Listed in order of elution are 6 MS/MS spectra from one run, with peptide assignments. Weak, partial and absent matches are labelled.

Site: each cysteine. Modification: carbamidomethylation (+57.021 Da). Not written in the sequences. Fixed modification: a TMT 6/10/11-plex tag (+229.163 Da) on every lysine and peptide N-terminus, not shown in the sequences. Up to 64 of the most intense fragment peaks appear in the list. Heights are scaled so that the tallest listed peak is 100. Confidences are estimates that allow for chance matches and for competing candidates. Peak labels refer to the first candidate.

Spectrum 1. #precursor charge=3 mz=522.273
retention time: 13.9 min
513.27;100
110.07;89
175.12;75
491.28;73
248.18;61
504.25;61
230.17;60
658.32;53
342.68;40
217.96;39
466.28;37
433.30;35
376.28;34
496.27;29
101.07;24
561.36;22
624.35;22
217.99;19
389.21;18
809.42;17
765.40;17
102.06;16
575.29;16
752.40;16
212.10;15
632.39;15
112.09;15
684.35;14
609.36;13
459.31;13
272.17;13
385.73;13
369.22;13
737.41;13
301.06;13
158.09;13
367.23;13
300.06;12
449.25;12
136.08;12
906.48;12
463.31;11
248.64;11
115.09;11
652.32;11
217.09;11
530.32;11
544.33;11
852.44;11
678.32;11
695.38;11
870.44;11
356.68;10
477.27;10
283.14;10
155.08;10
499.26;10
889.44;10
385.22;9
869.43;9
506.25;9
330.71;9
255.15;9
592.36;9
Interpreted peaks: [(175.12, "y1"), (272.17, "y2"), (466.28, "y4"), (624.35, "y6"), (695.38, "y7"), (752.40, "y8"), (809.42, "y9"), (906.48, "y10"), (504.25, "b3"), (658.32, "b5"), (869.43, "b8"), (158.09, "y1-NH3"), (255.15, "y2-NH3"), (449.25, "y4-NH3"), (889.44, "y10-NH3"), (212.10, "internal GPG"), (283.14, "internal PGGA"), (112.09, "imm R-NH3"), (230.17, "whole tag"), (870.44, "b8 isotope")]
Peptide call: GGCPGPGGAGTPPPR isolated at M+1
Probability correct: 90%
Molecular formula: C63[13C]4H107N20[15N]O20S
Monoisotopic mass: 1562.7827 Da
Bond coverage: 9 of 14
Species: Rattus norvegicus
Stretches of unproven order: G1-C3, P4-G5, G10-T11

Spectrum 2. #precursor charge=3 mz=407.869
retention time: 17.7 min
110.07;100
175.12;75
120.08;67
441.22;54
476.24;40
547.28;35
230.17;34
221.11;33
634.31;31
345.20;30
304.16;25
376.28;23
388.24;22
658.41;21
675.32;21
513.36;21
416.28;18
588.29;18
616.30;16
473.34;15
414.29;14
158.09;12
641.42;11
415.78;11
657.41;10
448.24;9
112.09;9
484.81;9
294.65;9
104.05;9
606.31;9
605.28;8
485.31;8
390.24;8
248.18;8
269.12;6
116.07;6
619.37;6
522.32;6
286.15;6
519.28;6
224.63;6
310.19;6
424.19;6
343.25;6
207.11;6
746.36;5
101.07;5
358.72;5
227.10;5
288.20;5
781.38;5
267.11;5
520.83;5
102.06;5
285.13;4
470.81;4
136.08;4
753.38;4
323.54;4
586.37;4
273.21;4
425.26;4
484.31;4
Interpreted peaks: [(175.12, "y1"), (304.16, "y2"), (441.22, "y3"), (221.11, "y3++"), (588.29, "y4"), (294.65, "y4++"), (675.32, "y5"), (746.36, "y6"), (345.20, "b1"), (476.24, "b2"), (547.28, "b3"), (634.31, "b4"), (781.38, "b5"), (158.09, "y1-NH3"), (286.15, "y2-H2O"), (424.19, "y3-NH3"), (616.30, "b4-H2O"), (448.24, "a2"), (519.28, "a3"), (606.31, "a4"), (753.38, "a5"), (267.11, "internal HE"), (285.13, "internal FH"), (102.06, "imm E"), (104.05, "imm M"), (110.07, "imm H"), (112.09, "imm R-NH3"), (120.08, "imm F"), (230.17, "whole tag")]
Peptide call: DMASFHER
Probability correct: 99%
Molecular formula: C49[13C]4H81N14[15N]O16S
Monoisotopic mass: 1220.5811 Da
Bond coverage: 7 of 7
Stretches of unproven order: none

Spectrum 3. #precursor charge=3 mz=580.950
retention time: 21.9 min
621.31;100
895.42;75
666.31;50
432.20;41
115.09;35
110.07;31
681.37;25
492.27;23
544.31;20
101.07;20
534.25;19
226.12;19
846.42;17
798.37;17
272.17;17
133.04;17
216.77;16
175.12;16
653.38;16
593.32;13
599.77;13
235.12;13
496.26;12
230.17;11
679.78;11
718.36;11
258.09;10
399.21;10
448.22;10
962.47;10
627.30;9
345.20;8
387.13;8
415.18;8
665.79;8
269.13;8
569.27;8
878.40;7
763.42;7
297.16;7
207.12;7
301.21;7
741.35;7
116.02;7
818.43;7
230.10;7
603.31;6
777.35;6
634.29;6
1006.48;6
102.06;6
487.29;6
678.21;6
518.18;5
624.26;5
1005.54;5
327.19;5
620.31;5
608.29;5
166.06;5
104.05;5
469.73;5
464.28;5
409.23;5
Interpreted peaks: [(175.12, "y1"), (272.17, "y2"), (409.23, "y3"), (496.26, "y4"), (627.30, "y5"), (741.35, "y6"), (798.37, "y7"), (895.42, "y8"), (448.22, "y8++"), (345.20, "b1"), (492.27, "b2"), (621.31, "b3"), (718.36, "b4"), (846.42, "b5"), (878.40, "y8-NH3"), (603.31, "b3-H2O"), (464.28, "a2"), (593.32, "a3"), (818.43, "a5"), (207.12, "internal HP-CO"), (226.12, "internal PQ"), (235.12, "internal HP"), (269.13, "internal PGN"), (101.07, "imm Q"), (102.06, "imm E"), (104.05, "imm M"), (110.07, "imm H"), (230.17, "whole tag")]
Peptide call: DFEPQPGNMSHPR
Probability correct: 99%
Molecular formula: C72[13C]4H114N21[15N]O23S
Monoisotopic mass: 1739.8252 Da
Bond coverage: 12 of 12
Species: Rattus norvegicus
Stretches of unproven order: none

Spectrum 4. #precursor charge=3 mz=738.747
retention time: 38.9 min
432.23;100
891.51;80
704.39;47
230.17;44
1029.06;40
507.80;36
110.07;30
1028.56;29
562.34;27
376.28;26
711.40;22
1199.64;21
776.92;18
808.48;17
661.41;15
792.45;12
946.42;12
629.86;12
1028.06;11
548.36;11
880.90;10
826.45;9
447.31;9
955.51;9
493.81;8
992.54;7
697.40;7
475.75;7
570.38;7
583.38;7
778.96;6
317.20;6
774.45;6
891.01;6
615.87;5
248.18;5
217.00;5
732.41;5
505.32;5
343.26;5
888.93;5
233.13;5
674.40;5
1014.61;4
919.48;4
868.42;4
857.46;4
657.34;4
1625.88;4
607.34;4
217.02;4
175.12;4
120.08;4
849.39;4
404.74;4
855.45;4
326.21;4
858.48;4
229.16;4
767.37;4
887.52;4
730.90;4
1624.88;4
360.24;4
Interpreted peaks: [(376.28, "y1"), (505.32, "y2"), (562.34, "y3"), (661.41, "y4"), (792.45, "y5"), (955.51, "y6"), (1199.64, "y8"), (778.96, "y9++"), (891.51, "y11++"), (317.20, "b1"), (432.23, "b2"), (657.34, "b4"), (1014.61, "b5"), (507.80, "b5++"), (629.86, "b7++"), (711.40, "b8++"), (776.92, "b9++"), (826.45, "b10++"), (919.48, "b12++"), (732.41, "p-H2O+++"), (583.38, "internal PQK"), (120.08, "imm F"), (230.17, "whole tag")]
Peptide call: SDPQKPFYMVGEK isolated at M+1
Probability correct: 99%
Molecular formula: C93[13C]12H164N19[15N]3O27S
Monoisotopic mass: 2212.2171 Da
Bond coverage: 10 of 12
Stretches of unproven order: P3-Q4, P6-F7

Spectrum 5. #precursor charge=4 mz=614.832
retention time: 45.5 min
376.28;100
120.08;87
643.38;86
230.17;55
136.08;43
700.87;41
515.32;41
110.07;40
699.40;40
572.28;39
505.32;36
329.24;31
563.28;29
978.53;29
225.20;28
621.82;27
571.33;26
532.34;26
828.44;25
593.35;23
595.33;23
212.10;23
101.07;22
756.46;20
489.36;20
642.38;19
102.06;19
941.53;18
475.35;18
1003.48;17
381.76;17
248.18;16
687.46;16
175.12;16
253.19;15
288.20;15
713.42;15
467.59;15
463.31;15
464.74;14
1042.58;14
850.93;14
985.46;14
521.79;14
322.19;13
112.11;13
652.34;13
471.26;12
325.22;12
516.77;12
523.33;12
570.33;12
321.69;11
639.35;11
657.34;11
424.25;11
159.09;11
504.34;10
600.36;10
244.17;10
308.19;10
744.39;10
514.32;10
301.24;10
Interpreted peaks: [(376.28, "y1"), (505.32, "y2"), (642.38, "y3"), (321.69, "y3++"), (699.40, "y4"), (828.44, "y5"), (941.53, "y6"), (471.26, "y6++"), (1042.58, "y7"), (521.79, "y7++"), (595.33, "y8++"), (652.34, "y9++"), (700.87, "y10++"), (467.59, "y10+++"), (744.39, "y11++"), (850.93, "y14++"), (329.24, "b1"), (515.32, "b2"), (643.38, "b3"), (756.46, "b4"), (301.24, "a1"), (212.10, "internal PN"), (101.07, "imm Q"), (102.06, "imm E"), (110.07, "imm H"), (120.08, "imm F"), (159.09, "imm W"), (230.17, "whole tag")]
Peptide call: VWQLGS(-h2o)SSPNFTLEGHEK
Probability correct: 40%
Not ruled out: VWQLGSS(-h2o)SPNFTLEGHEK (40%)
Too few site-determining ions to place the modification firmly.
Species: Rattus norvegicus

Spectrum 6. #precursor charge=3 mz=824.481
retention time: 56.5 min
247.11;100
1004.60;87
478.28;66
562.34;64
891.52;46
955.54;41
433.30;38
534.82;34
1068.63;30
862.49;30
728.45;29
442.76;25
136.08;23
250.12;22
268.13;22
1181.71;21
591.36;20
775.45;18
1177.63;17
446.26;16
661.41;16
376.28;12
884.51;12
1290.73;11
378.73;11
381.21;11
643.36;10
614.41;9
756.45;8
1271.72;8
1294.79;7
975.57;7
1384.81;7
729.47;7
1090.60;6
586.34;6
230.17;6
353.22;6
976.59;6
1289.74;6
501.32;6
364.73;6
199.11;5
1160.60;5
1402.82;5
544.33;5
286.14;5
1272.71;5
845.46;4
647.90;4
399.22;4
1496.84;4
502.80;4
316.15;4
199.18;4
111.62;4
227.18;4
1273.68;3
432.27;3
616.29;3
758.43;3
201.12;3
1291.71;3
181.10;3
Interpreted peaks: [(376.28, "y1"), (433.30, "y2"), (562.34, "y3"), (661.41, "y4"), (775.45, "y5"), (862.49, "y6"), (975.57, "y7"), (1090.60, "y8"), (1177.63, "y9"), (586.34, "b3"), (643.36, "b4"), (756.45, "b5"), (884.51, "b6"), (955.54, "b7"), (1068.63, "b8"), (1181.71, "b9"), (1294.79, "b10"), (544.33, "y3-H2O"), (758.43, "y5-NH3"), (845.46, "y6-NH3"), (1160.60, "y9-NH3"), (1272.71, "y10-H2O"), (1273.68, "y10-NH3"), (728.45, "a5"), (286.14, "internal N(deam)GL"), (316.15, "internal ISD"), (230.17, "whole tag")]
Peptide call: LQN(deam)GLQALLISDLSNVEGK
Probability correct: 95%
Molecular formula: C103[13C]8H189N25[15N]2O35
Monoisotopic mass: 2470.4048 Da
Bond coverage: 16 of 18
Species: Rattus norvegicus
Stretches of unproven order: L1-N3

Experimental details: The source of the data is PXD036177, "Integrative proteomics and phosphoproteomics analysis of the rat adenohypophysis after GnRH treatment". The sample was obtained from Rattus norvegicus. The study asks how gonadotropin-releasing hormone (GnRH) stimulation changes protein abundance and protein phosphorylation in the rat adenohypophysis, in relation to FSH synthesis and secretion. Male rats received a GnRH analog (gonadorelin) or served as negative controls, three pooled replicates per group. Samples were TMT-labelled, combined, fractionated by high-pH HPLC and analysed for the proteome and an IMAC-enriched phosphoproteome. Experimental condition: material: adenohypophysis; multiplexed conditions: negative control and GnRH (gonadorelin) treated. The proteins underwent trypsin digestion. Recorded with HCD fragmentation (instrument: Q Exactive HF).